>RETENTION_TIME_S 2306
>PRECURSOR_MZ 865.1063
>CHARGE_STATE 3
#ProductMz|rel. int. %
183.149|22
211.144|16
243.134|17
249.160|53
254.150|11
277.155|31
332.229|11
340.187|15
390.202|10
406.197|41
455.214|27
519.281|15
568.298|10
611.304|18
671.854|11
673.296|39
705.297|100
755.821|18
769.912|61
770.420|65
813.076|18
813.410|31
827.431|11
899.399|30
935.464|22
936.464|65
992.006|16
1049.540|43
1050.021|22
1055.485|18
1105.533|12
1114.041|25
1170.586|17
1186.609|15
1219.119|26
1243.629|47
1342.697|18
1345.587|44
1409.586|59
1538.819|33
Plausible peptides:
* (+57.02)-VPLEDLSEDPVVGHLGTSTEEGKK (60%)
* anything else (40%)
Neutral mass: 2592.297 Da
Peak assignments: 770.42 y15++ M+1, 936.46 y9, 769.91 y15++, 1243.63 y12, 1049.54 y10, 1538.82 y15, 813.41 y23+++ M+1, 455.21 internal-PLED, 1219.12 y23++, 1114.04 y21++, 935.46 y18++, 183.15 internal-PL-CO, 813.08 y23+++, 611.30 b5, 1055.49 b9, 1342.70 y13, 1170.59 y22++, 243.13 internal-LE, 211.14 internal-PL, 992.01 y19++, 340.19 internal-PLE, 1186.61 y11, 1105.53 y21-NH3++, 332.23 y3, 827.43 y16++, 254.15 b2, 671.85 y13++, 568.30 internal-PLEDL

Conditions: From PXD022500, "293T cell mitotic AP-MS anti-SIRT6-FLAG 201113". The material is from Homo sapiens. Sample conditions: strain: HEK293T; material: cells; treatment: paclitaxel (mitotic arrest); time: mitosis; medium: DMEM with 10% fetal bovine serum; extract: anti-FLAG immunoprecipitation, in-gel digest. The proteins had been digested by trypsin. The spectra come from Q Exactive HF, and fragmentation was by HCD.